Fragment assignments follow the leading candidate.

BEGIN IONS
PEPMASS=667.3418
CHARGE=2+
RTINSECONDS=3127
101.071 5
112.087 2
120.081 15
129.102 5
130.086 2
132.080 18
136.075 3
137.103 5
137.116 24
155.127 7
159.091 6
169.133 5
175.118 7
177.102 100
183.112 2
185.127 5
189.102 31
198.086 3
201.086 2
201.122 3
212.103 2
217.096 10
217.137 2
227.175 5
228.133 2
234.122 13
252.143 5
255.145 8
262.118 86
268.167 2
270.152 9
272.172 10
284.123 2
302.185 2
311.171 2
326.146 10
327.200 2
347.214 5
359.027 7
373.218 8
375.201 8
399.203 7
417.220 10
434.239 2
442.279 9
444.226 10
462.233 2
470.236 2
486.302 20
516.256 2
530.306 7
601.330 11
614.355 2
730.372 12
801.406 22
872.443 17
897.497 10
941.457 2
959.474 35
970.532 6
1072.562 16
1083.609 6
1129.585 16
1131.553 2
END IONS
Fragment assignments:
immonium R-17: 112.087
immonium F: 120.081
y1: 175.118
a1: 177.102
LS-18 internal: 183.112
AE internal: 201.086
LS internal: 201.122
a2: 234.122
y2-17: 255.145
b2: 262.118
y2: 272.172
y3: 373.218
b3: 375.201
a4: 434.239
b4-18: 444.226
b4: 462.233
y4: 486.302
y5: 601.330
y6: 730.372
y7: 801.406
y8: 872.443
y9-18: 941.457
y9: 959.474
y10: 1072.562
y11: 1129.585
Likeliest peptide: [+57.0215]-FGLSAAEDITPR (85%); other (15%)
PTMs: carbamidomethylation on the N-terminus; Precursor error: +1.2 ppm; Share of listed intensity explained: 63%; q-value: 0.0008; Protein match: Protein PAXX (PAXX, Q9BUH6); Taxon: Homo sapiens; Observed mass: 1332.669 Da; Order not fixed by the main ion series: none

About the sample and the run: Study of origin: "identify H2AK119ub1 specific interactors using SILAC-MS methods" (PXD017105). The sample under study is from Homo sapiens. Sample conditions: strain: HEK293T; material: nuclear extract pull-down; extract: mononucleosome pull-down, in-gel digest; bait: H2AK119ub1 mononucleosome and unmodified H2A mononucleosome mixed. Protein cleavage by trypsin. Measured on Q Exactive (HCD).